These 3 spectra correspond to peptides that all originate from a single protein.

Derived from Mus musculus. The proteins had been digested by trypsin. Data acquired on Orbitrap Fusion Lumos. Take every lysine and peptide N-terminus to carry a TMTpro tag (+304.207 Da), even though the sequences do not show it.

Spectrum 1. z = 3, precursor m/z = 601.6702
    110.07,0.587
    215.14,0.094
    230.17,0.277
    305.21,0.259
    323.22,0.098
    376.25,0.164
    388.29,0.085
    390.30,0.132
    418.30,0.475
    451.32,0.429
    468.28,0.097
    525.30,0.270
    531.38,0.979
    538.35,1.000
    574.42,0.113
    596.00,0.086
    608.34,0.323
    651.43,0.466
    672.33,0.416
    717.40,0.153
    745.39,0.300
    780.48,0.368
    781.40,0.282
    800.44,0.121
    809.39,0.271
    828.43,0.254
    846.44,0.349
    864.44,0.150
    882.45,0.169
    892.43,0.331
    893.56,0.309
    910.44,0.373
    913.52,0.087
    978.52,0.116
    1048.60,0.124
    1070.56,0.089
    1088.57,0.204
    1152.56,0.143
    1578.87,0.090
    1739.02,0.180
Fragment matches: 110.07 = H immonium; 215.14 = int(TL); 305.21 = whole tag; 451.32 = y1; 468.28 = b1; 525.30 = b2; 538.35 = y2; 608.34 = b3-64; 651.43 = y3; 672.33 = b3; 745.39 = b4-64; 780.48 = y4; 781.40 = a4; 809.39 = b4; 846.44 = b5-64; 882.45 = a5; 892.43 = b5-18; 893.56 = y5; 910.44 = b5; 1088.57 = b7-64; 1152.56 = b7
Top hit: YGM[Oxidation]HTLEISK
Match probability: 99%
Lower-ranked matches: -

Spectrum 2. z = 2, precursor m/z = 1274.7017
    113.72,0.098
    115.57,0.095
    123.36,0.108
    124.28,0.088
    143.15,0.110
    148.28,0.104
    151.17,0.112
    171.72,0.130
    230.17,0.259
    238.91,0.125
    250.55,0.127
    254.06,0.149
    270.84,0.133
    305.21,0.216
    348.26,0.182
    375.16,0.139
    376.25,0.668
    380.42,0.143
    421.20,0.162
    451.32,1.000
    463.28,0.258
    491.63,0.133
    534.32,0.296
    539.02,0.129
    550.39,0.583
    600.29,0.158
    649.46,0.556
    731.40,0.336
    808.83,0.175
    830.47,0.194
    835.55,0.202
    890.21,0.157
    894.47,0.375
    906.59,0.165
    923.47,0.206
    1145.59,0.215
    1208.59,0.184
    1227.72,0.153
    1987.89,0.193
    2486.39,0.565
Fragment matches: 305.21 = whole tag; 348.26 = a1; 376.25 = b1; 451.32 = y1; 463.28 = b2; 534.32 = b3; 550.39 = y2; 649.46 = y3; 731.40 = b5-64; 830.47 = b6-64; 835.55 = y5; 894.47 = b6; 906.59 = y6; 1208.59 = b9; 1227.72 = y9
Top hit: ASAM[Oxidation]NVQGELSAYASVVVK
Match probability: 99%
Lower-ranked matches: -

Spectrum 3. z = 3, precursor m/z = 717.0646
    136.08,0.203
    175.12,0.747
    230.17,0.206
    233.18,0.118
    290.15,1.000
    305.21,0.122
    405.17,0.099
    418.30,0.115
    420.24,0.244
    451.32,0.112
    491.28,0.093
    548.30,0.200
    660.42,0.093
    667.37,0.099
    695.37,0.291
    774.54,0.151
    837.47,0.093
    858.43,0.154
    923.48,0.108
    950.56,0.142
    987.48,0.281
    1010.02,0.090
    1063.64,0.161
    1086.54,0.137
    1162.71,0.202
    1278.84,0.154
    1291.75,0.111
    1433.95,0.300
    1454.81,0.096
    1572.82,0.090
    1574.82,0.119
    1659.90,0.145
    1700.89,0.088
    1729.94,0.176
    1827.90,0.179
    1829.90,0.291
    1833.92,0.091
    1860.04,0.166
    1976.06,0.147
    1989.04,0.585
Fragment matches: 136.08 = Y immonium; 175.12 = y1; 290.15 = y2; 305.21 = whole tag; 405.17 = y3; 420.24 = b1; 491.28 = b2; 548.30 = b3; 667.37 = a4; 695.37 = b4; 837.47 = y4; 858.43 = b5; 950.56 = y5; 987.48 = b6; 1063.64 = y6; 1086.54 = b7; 1162.71 = y7; 1291.75 = y8; 1454.81 = y9; 1729.94 = y12; 1860.04 = b11
Top hit: DAGFYEVILKDDR
Match probability: 99%
Lower-ranked matches: -

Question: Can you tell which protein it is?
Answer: Myomesin-1 (Myom1, Q62234).